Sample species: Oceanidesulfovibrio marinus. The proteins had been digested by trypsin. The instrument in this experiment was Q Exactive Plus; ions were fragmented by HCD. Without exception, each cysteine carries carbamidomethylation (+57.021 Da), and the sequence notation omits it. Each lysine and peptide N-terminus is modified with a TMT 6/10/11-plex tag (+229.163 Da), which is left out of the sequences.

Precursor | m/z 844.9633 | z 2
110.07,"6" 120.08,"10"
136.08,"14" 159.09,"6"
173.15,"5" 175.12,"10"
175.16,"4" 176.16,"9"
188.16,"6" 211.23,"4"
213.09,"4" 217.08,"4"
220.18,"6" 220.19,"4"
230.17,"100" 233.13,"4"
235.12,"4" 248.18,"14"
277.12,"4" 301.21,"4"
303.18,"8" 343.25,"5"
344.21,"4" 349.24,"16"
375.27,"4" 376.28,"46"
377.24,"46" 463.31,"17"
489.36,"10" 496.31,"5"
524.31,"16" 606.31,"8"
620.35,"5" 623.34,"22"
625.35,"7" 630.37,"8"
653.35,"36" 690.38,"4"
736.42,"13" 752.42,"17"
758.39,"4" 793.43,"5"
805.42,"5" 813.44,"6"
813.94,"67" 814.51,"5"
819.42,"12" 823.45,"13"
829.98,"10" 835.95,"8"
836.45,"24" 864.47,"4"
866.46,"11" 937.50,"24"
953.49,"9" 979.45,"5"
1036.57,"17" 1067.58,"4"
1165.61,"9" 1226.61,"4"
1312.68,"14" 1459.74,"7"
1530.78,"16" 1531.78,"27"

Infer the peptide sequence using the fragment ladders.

Given a precursor m/z of 844.9633 and a charge of 2+, the neutral mass equals 1687.912 Da.

y series, read from the C-terminus, beginning at water plus a proton (19.018):
y1 376.28: +357.26 = K(+229.16)
y2 463.31: +87.03 = S
y3 623.34: +160.03 = C(+57.02)
y4 736.42: +113.08 = L/I
y5 823.45: +87.03 = S
y6 937.50: +114.05 = N
y7 1036.57: +99.07 = V
y8 1165.61: +129.04 = E
y9 1312.68: +147.07 = F
Subtract the last y ion from the whole peptide (MH+): 376.24 = F with the terminal +229.16

From a start of one proton (1.007), the b ions read from the N-terminal end:
b1 377.24: +376.23 = F with the terminal +229.16
b2 524.31: +147.07 = F
b3 653.35: +129.04 = E
b4 752.42: +99.07 = V
b5 866.46: +114.04 = N
b6 953.49: +87.03 = S
b8 1226.61: +273.12 = a mass that would fit C(+57.02) + L/I, or S + W
MH+ - H2O - last b ion: 444.30 = a mass that would fit K(+229.16) + S

The sequence assigned to this spectrum is FFEVNSLCSK, and its computed mass is 1687.901 Da. Caveat: nothing in these steps tells L from I.

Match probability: 0.90
Marked peaks:
120.08	immonium F
230.17	whole tag
277.12	int. FE
349.24	a1
376.28	y1
377.24	b1
463.31	y2
496.31	a2
524.31	b2
606.31	y3-NH3
623.34	y3
625.35	a3
653.35	b3
736.42	y4
752.42	b4
823.45	y5
835.95	p-H2O^2
836.45	p-NH3^2
866.46	b5
937.50	y6
953.49	b6
1036.57	y7
1165.61	y8
1226.61	b8
1312.68	y9